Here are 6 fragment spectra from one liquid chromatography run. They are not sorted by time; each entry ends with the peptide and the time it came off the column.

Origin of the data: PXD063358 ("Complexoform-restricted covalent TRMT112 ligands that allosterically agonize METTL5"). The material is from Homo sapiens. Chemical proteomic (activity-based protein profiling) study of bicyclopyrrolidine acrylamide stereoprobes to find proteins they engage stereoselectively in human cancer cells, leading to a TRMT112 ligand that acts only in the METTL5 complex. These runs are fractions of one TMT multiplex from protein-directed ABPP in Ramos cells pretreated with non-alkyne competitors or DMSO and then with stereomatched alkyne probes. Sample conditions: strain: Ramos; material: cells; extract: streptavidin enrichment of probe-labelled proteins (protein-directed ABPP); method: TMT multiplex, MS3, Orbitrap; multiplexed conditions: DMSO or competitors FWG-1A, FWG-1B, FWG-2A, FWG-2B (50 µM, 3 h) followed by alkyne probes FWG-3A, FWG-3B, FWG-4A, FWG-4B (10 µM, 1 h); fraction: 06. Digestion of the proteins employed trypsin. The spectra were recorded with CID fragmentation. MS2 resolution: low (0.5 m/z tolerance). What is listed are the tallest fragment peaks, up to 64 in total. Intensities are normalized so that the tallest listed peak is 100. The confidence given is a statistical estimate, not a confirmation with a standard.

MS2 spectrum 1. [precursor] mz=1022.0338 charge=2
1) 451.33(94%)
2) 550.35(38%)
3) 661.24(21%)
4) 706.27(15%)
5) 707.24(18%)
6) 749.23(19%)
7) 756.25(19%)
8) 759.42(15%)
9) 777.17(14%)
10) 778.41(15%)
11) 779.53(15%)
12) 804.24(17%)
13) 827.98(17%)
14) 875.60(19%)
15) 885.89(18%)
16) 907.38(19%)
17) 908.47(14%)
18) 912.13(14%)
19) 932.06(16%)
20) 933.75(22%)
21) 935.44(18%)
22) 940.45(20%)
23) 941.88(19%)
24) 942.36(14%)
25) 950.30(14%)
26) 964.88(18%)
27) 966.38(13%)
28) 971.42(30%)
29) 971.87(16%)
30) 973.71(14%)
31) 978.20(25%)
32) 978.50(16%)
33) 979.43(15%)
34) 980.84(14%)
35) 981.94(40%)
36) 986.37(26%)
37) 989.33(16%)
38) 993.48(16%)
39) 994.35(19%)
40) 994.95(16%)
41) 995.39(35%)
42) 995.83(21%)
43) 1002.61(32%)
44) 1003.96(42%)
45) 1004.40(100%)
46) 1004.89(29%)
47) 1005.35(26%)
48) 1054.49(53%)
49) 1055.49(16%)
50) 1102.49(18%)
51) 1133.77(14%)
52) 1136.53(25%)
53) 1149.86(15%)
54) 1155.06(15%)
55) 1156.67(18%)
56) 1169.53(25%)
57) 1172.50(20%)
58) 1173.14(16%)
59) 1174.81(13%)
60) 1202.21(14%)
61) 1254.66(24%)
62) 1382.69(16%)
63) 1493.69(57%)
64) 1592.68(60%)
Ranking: {"[+42.0106]-M[+15.9949]ETQLQSIFEEVVK[+304.2071]": "99%"}
Ion assignments:
1) 451.33(94%) y1
2) 550.35(38%) y2
3) 661.24(21%) b5
4) 706.27(15%) none
5) 707.24(18%) none
6) 749.23(19%) none
7) 756.25(19%) none
8) 759.42(15%) none
9) 777.17(14%) none
10) 778.41(15%) y4
11) 779.53(15%) none
12) 804.24(17%) none
13) 827.98(17%) none
14) 875.60(19%) none
15) 885.89(18%) none
16) 907.38(19%) y5
17) 908.47(14%) y5 iso1
18) 912.13(14%) none
19) 932.06(16%) none
20) 933.75(22%) none
21) 935.44(18%) none
22) 940.45(20%) none
23) 941.88(19%) none
24) 942.36(14%) none
25) 950.30(14%) none
26) 964.88(18%) none
27) 966.38(13%) none
28) 971.42(30%) b8-H2O
29) 971.87(16%) none
30) 973.71(14%) none
31) 978.20(25%) none
32) 978.50(16%) none
33) 979.43(15%) none
34) 980.84(14%) none
35) 981.94(40%) none
36) 986.37(26%) none
37) 989.33(16%) b8
38) 993.48(16%) none
39) 994.35(19%) none
40) 994.95(16%) none
41) 995.39(35%) none
42) 995.83(21%) none
43) 1002.61(32%) none
44) 1003.96(42%) none
45) 1004.40(100%) none
46) 1004.89(29%) none
47) 1005.35(26%) none
48) 1054.49(53%) y6
49) 1055.49(16%) y6 iso1
50) 1102.49(18%) none
51) 1133.77(14%) none
52) 1136.53(25%) b9
53) 1149.86(15%) none
54) 1155.06(15%) none
55) 1156.67(18%) none
56) 1169.53(25%) none
57) 1172.50(20%) none
58) 1173.14(16%) none
59) 1174.81(13%) none
60) 1202.21(14%) none
61) 1254.66(24%) y8
62) 1382.69(16%) y9
63) 1493.69(57%) b12
64) 1592.68(60%) b13
Elution time: 161.0 minutes

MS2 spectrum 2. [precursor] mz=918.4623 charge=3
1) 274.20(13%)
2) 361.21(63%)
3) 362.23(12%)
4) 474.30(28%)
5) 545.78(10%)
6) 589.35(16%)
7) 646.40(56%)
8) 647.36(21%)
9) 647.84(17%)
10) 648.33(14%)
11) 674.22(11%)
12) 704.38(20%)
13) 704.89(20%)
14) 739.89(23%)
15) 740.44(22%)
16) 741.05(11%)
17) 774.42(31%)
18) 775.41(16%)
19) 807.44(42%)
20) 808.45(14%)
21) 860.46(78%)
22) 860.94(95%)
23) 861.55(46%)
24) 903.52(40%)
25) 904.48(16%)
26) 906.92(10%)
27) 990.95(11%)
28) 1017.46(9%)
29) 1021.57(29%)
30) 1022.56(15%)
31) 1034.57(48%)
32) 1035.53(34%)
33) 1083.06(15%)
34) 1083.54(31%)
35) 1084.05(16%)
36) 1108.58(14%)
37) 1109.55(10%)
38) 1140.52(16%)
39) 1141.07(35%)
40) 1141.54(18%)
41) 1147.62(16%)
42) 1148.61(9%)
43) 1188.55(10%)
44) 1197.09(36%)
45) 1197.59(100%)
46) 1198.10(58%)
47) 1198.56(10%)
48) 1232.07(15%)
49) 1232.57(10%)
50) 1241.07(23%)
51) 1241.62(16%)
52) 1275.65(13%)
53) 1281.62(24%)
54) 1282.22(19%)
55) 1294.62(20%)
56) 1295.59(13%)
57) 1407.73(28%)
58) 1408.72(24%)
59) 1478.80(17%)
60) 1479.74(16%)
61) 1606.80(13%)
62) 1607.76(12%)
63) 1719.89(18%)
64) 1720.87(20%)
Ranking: {"[+304.2071]-GADC[+57.0215]VLTSGEIAQIMEQGDLSVR": "99%"}
Ion assignments:
1) 274.20(13%) y2
2) 361.21(63%) y3
3) 362.23(12%) none
4) 474.30(28%) y4
5) 545.78(10%) none
6) 589.35(16%) y5
7) 646.40(56%) y6
8) 647.36(21%) y6 iso1
9) 647.84(17%) b10²⁺
10) 648.33(14%) none
11) 674.22(11%) y12²⁺
12) 704.38(20%) b11²⁺
13) 704.89(20%) none
14) 739.89(23%) b12²⁺
15) 740.44(22%) none
16) 741.05(11%) none
17) 774.42(31%) y7
18) 775.41(16%) y7 iso1
19) 807.44(42%) b5
20) 808.45(14%) b5 iso1
21) 860.46(78%) none
22) 860.94(95%) b14²⁺
23) 861.55(46%) none
24) 903.52(40%) y8
25) 904.48(16%) y8 iso1
26) 906.92(10%) none
27) 990.95(11%) b16²⁺
28) 1017.46(9%) y9-NH3
29) 1021.57(29%) b7
30) 1022.56(15%) b7 iso1
31) 1034.57(48%) y9
32) 1035.53(34%) y9 iso1
33) 1083.06(15%) b18²⁺
34) 1083.54(31%) none
35) 1084.05(16%) none
36) 1108.58(14%) b8
37) 1109.55(10%) b8 iso1
38) 1140.52(16%) b19²⁺
39) 1141.07(35%) none
40) 1141.54(18%) none
41) 1147.62(16%) y10
42) 1148.61(9%) y10 iso1
43) 1188.55(10%) none
44) 1197.09(36%) none
45) 1197.59(100%) none
46) 1198.10(58%) none
47) 1198.56(10%) none
48) 1232.07(15%) none
49) 1232.57(10%) none
50) 1241.07(23%) b21²⁺
51) 1241.62(16%) none
52) 1275.65(13%) y11
53) 1281.62(24%) none
54) 1282.22(19%) none
55) 1294.62(20%) b10
56) 1295.59(13%) b10 iso1
57) 1407.73(28%) b11
58) 1408.72(24%) b11 iso1
59) 1478.80(17%) b12
60) 1479.74(16%) b12 iso1
61) 1606.80(13%) b13
62) 1607.76(12%) b13 iso1
63) 1719.89(18%) b14
64) 1720.87(20%) b14 iso1
Elution time: 132.0 minutes

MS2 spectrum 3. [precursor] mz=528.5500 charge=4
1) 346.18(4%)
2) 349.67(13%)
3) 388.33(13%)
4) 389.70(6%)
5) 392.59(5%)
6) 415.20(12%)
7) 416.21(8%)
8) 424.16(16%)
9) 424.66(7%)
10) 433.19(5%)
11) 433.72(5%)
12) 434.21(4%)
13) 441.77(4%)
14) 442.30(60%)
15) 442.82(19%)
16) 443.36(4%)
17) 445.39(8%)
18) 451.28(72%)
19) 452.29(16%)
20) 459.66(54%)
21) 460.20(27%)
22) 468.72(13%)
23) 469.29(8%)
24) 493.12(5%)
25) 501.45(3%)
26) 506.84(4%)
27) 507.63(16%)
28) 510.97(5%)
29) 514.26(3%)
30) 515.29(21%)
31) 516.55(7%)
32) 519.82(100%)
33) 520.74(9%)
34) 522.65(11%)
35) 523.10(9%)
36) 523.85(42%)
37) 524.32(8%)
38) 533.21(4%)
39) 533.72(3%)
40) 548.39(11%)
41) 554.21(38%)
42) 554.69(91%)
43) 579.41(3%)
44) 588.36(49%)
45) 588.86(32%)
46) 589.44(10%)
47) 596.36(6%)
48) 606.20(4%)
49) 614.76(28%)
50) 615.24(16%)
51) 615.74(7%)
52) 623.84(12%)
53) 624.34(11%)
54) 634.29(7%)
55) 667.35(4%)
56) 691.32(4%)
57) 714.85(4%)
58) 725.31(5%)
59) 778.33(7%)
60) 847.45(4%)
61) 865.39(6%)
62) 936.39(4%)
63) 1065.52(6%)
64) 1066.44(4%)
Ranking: {"[+304.2071]-EAEGSSAEYK[+304.2071]K[+304.2071]": "99%"}
Ion assignments:
1) 346.18(4%) none
2) 349.67(13%) none
3) 388.33(13%) none
4) 389.70(6%) b5²⁺
5) 392.59(5%) none
6) 415.20(12%) none
7) 416.21(8%) none
8) 424.16(16%) b6-H2O²⁺
9) 424.66(7%) none
10) 433.19(5%) none
11) 433.72(5%) none
12) 434.21(4%) none
13) 441.77(4%) none
14) 442.30(60%) y2²⁺
15) 442.82(19%) none
16) 443.36(4%) none
17) 445.39(8%) y6³⁺
18) 451.28(72%) y1
19) 452.29(16%) y1 iso1
20) 459.66(54%) b7-H2O²⁺
21) 460.20(27%) none
22) 468.72(13%) b7²⁺
23) 469.29(8%) none
24) 493.12(5%) none
25) 501.45(3%) none
26) 506.84(4%) none
27) 507.63(16%) none
28) 510.97(5%) none
29) 514.26(3%) none
30) 515.29(21%) none
31) 516.55(7%) none
32) 519.82(100%) none
33) 520.74(9%) none
34) 522.65(11%) none
35) 523.10(9%) none
36) 523.85(42%) none
37) 524.32(8%) none
38) 533.21(4%) b8²⁺
39) 533.72(3%) none
40) 548.39(11%) none
41) 554.21(38%) none
42) 554.69(91%) none
43) 579.41(3%) none
44) 588.36(49%) y4²⁺
45) 588.86(32%) none
46) 589.44(10%) none
47) 596.36(6%) none
48) 606.20(4%) none
49) 614.76(28%) b9²⁺
50) 615.24(16%) none
51) 615.74(7%) none
52) 623.84(12%) y5²⁺
53) 624.34(11%) none
54) 634.29(7%) b3
55) 667.35(4%) y6²⁺
56) 691.32(4%) b4
57) 714.85(4%) none
58) 725.31(5%) none
59) 778.33(7%) b5
60) 847.45(4%) b6-H2O
61) 865.39(6%) b6
62) 936.39(4%) b7
63) 1065.52(6%) b8
64) 1066.44(4%) b8 iso1
Elution time: 23.7 minutes

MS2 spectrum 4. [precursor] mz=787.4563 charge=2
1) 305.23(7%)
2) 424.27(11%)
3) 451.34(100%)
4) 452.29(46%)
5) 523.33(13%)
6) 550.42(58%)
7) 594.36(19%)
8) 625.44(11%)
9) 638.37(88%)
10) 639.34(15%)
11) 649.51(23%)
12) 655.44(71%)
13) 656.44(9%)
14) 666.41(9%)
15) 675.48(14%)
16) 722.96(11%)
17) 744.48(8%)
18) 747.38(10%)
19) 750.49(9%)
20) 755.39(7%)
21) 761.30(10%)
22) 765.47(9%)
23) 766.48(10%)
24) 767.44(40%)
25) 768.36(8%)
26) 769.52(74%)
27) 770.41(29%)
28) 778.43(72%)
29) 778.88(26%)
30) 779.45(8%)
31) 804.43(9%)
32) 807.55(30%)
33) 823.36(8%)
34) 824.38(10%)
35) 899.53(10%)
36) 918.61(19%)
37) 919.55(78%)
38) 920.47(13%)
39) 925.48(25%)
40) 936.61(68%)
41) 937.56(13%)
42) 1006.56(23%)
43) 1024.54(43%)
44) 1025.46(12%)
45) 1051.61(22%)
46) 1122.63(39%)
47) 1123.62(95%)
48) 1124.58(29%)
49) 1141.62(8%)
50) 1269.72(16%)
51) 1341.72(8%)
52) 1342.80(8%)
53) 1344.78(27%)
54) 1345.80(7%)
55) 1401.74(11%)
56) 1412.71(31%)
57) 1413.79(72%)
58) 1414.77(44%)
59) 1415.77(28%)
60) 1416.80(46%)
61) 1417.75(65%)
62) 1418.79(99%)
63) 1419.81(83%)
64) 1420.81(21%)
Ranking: {"[+304.2071]-FADEGTVVK[+304.2071]": "99%"}
Ion assignments:
1) 305.23(7%) none
2) 424.27(11%) a1
3) 451.34(100%) y1
4) 452.29(46%) none
5) 523.33(13%) b2
6) 550.42(58%) y2
7) 594.36(19%) none
8) 625.44(11%) none
9) 638.37(88%) b3
10) 639.34(15%) b3 iso1
11) 649.51(23%) y3
12) 655.44(71%) none
13) 656.44(9%) none
14) 666.41(9%) none
15) 675.48(14%) none
16) 722.96(11%) none
17) 744.48(8%) none
18) 747.38(10%) none
19) 750.49(9%) y4
20) 755.39(7%) none
21) 761.30(10%) none
22) 765.47(9%) none
23) 766.48(10%) none
24) 767.44(40%) b4
25) 768.36(8%) b4 iso1
26) 769.52(74%) none
27) 770.41(29%) none
28) 778.43(72%) precursor-H2O²⁺
29) 778.88(26%) none
30) 779.45(8%) none
31) 804.43(9%) none
32) 807.55(30%) y5
33) 823.36(8%) none
34) 824.38(10%) b5
35) 899.53(10%) none
36) 918.61(19%) y6-H2O
37) 919.55(78%) none
38) 920.47(13%) none
39) 925.48(25%) b6
40) 936.61(68%) y6
41) 937.56(13%) y6 iso1
42) 1006.56(23%) b7-H2O
43) 1024.54(43%) b7
44) 1025.46(12%) b7 iso1
45) 1051.61(22%) y7
46) 1122.63(39%) y8
47) 1123.62(95%) b8
48) 1124.58(29%) b8 iso1
49) 1141.62(8%) none
50) 1269.72(16%) none
51) 1341.72(8%) none
52) 1342.80(8%) none
53) 1344.78(27%) none
54) 1345.80(7%) none
55) 1401.74(11%) none
56) 1412.71(31%) none
57) 1413.79(72%) none
58) 1414.77(44%) none
59) 1415.77(28%) none
60) 1416.80(46%) none
61) 1417.75(65%) none
62) 1418.79(99%) none
63) 1419.81(83%) none
64) 1420.81(21%) none
Elution time: 55.3 minutes

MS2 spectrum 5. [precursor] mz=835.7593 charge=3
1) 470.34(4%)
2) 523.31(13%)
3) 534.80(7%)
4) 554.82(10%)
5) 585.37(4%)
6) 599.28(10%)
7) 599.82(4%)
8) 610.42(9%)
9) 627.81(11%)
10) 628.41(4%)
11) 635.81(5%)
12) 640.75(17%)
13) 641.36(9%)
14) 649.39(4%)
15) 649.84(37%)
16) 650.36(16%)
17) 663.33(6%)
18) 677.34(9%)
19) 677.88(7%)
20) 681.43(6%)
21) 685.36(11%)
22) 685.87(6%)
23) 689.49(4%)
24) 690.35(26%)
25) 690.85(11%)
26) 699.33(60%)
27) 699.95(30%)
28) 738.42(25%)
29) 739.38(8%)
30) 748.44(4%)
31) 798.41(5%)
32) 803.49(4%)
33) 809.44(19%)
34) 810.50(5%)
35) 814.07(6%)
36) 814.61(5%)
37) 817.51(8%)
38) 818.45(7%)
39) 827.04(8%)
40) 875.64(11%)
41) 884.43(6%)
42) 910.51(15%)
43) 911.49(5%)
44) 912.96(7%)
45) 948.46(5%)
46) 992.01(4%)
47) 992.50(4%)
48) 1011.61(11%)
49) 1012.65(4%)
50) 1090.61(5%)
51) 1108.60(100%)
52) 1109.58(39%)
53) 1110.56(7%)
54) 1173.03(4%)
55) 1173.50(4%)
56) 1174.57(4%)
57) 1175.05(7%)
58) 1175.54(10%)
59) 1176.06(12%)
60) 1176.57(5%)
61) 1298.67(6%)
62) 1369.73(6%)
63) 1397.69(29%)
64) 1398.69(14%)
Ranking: {"[+304.2071]-RYWEEETVPTTAGASPGPPR": "99%"}
Ion assignments:
1) 470.34(4%) b4²⁺
2) 523.31(13%) y5
3) 534.80(7%) b5²⁺
4) 554.82(10%) y12²⁺
5) 585.37(4%) none
6) 599.28(10%) b6²⁺
7) 599.82(4%) none
8) 610.42(9%) y6
9) 627.81(11%) none
10) 628.41(4%) none
11) 635.81(5%) none
12) 640.75(17%) none
13) 641.36(9%) none
14) 649.39(4%) none
15) 649.84(37%) b7²⁺
16) 650.36(16%) none
17) 663.33(6%) y7-H2O
18) 677.34(9%) none
19) 677.88(7%) none
20) 681.43(6%) y7
21) 685.36(11%) none
22) 685.87(6%) none
23) 689.49(4%) none
24) 690.35(26%) none
25) 690.85(11%) none
26) 699.33(60%) b8²⁺
27) 699.95(30%) none
28) 738.42(25%) y8
29) 739.38(8%) y8 iso1
30) 748.44(4%) none
31) 798.41(5%) b10²⁺
32) 803.49(4%) none
33) 809.44(19%) y9
34) 810.50(5%) none
35) 814.07(6%) none
36) 814.61(5%) none
37) 817.51(8%) none
38) 818.45(7%) none
39) 827.04(8%) none
40) 875.64(11%) b12-H2O²⁺
41) 884.43(6%) b12²⁺
42) 910.51(15%) y10
43) 911.49(5%) none
44) 912.96(7%) b13²⁺
45) 948.46(5%) b14²⁺
46) 992.01(4%) b15²⁺
47) 992.50(4%) none
48) 1011.61(11%) y11
49) 1012.65(4%) y11 iso1
50) 1090.61(5%) y12-H2O
51) 1108.60(100%) y12
52) 1109.58(39%) y12 iso1
53) 1110.56(7%) none
54) 1173.03(4%) none
55) 1173.50(4%) none
56) 1174.57(4%) none
57) 1175.05(7%) none
58) 1175.54(10%) none
59) 1176.06(12%) none
60) 1176.57(5%) none
61) 1298.67(6%) b7
62) 1369.73(6%) a8
63) 1397.69(29%) b8
64) 1398.69(14%) b8 iso1
Elution time: 50.1 minutes

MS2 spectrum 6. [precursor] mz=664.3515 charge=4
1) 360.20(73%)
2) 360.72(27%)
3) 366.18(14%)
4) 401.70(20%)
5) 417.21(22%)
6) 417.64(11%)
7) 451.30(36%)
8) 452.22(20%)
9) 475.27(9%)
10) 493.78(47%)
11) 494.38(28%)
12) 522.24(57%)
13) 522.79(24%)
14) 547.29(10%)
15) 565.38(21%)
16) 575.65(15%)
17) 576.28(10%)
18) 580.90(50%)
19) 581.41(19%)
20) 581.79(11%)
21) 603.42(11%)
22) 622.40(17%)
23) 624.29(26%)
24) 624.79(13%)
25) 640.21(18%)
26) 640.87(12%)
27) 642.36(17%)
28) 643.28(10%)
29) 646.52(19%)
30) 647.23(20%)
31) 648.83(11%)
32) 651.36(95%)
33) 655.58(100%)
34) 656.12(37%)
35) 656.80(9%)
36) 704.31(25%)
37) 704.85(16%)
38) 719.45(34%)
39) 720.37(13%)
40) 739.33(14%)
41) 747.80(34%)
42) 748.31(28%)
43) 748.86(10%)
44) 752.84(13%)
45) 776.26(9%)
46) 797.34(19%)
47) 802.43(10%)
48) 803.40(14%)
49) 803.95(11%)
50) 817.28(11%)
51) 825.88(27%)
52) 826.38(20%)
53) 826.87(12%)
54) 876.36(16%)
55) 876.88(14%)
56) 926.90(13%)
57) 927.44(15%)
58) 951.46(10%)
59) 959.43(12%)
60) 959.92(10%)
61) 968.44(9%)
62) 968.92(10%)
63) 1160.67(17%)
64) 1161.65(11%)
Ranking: {"[+304.2071]-GIQQATTGVSQETSENPGNK[+304.2071]": "99%"}
Ion assignments:
1) 360.20(73%) y4²⁺
2) 360.72(27%) none
3) 366.18(14%) none
4) 401.70(20%) none
5) 417.21(22%) none
6) 417.64(11%) none
7) 451.30(36%) y1
8) 452.22(20%) none
9) 475.27(9%) b2
10) 493.78(47%) none
11) 494.38(28%) none
12) 522.24(57%) none
13) 522.79(24%) none
14) 547.29(10%) none
15) 565.38(21%) y2
16) 575.65(15%) none
17) 576.28(10%) none
18) 580.90(50%) b9²⁺
19) 581.41(19%) none
20) 581.79(11%) none
21) 603.42(11%) b3
22) 622.40(17%) y3
23) 624.29(26%) b10²⁺
24) 624.79(13%) none
25) 640.21(18%) none
26) 640.87(12%) none
27) 642.36(17%) none
28) 643.28(10%) none
29) 646.52(19%) none
30) 647.23(20%) none
31) 648.83(11%) none
32) 651.36(95%) none
33) 655.58(100%) none
34) 656.12(37%) none
35) 656.80(9%) none
36) 704.31(25%) y10²⁺
37) 704.85(16%) none
38) 719.45(34%) y4
39) 720.37(13%) y4 iso1
40) 739.33(14%) none
41) 747.80(34%) y11²⁺
42) 748.31(28%) none
43) 748.86(10%) none
44) 752.84(13%) b12²⁺
45) 776.26(9%) none
46) 797.34(19%) y12²⁺
47) 802.43(10%) b5
48) 803.40(14%) b13²⁺
49) 803.95(11%) none
50) 817.28(11%) none
51) 825.88(27%) y13²⁺
52) 826.38(20%) none
53) 826.87(12%) none
54) 876.36(16%) y14²⁺
55) 876.88(14%) none
56) 926.90(13%) y15²⁺
57) 927.44(15%) none
58) 951.46(10%) none
59) 959.43(12%) none
60) 959.92(10%) none
61) 968.44(9%) b16²⁺
62) 968.92(10%) none
63) 1160.67(17%) b9
64) 1161.65(11%) b9 iso1
Elution time: 41.9 minutes